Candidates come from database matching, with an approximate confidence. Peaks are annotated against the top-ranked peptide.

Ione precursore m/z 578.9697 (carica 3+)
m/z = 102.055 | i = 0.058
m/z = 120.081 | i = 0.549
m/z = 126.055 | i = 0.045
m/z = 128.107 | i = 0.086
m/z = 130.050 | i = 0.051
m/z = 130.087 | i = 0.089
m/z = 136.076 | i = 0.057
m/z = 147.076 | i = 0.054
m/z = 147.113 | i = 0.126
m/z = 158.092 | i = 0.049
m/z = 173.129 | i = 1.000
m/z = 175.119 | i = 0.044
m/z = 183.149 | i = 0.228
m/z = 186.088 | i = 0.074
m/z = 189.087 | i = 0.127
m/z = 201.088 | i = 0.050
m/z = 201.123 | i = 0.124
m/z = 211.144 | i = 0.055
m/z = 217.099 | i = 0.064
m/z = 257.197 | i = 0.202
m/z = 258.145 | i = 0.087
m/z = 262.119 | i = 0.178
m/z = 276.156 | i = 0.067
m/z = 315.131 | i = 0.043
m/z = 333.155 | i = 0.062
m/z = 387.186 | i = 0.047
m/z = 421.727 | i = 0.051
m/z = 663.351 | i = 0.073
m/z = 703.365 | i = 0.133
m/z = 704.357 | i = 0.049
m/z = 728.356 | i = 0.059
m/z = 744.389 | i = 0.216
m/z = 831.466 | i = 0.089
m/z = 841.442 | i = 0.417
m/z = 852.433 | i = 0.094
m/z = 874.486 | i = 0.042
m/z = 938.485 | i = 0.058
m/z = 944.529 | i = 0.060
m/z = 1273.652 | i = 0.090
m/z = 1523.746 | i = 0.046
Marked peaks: a2 173.129, imm. F 120.081, FN internal 262.119, y6 703.365, y1 147.113, b2 201.123, y11 1273.652, y1-NH3 130.087, y7 831.466, y2-H2O 258.145, NA internal 186.088, y2 276.156, FNA internal 333.155, y8 944.529, imm. E 102.055, AE internal 201.088, NA-CO internal 158.092, y3-H2O 387.186, NAE internal 315.131
Proposed peptide: SIFNAEEIKGQLEEK (prob. 99%)
PTMs: none; Chemical formula: C76H123N19O27; Theoretical neutral mass: 1733.8836 Da; Matched intensity: 58%; Protein: Uncharacterized protein (TPE_2325, S6A917); Precursor neutral mass: 1733.887 Da; Stretches of unproven order: S1-I2, F3-N4, A5-E7, G10-E13

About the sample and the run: Sample details: organism: Treponema pedis; material: cell pellet. Cleavage enzyme: trypsin. Spectra were acquired on Q Exactive.